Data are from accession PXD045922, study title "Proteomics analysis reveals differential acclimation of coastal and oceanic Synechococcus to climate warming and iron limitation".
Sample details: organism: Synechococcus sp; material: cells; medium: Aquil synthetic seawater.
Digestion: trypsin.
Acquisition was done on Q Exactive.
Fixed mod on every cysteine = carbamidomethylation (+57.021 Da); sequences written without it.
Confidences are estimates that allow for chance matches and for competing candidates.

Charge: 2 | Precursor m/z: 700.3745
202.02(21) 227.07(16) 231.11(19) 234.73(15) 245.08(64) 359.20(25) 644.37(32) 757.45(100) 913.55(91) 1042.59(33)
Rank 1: EDLEGVLATLSPR
Confidence in the match: confident, 99%
Elemental formula: C60H102N16O22
Explained intensity: 87%
Bond coverage: 6 of 12
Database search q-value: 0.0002
Order taken from the database: E1-D2, G5-V6, A8-L10, S11-R13
Assigned peaks: b2-H2O = 227.07, b2 = 245.08, y3 = 359.20, y6 = 644.37, y7 = 757.45, y9 = 913.55, y10 = 1042.59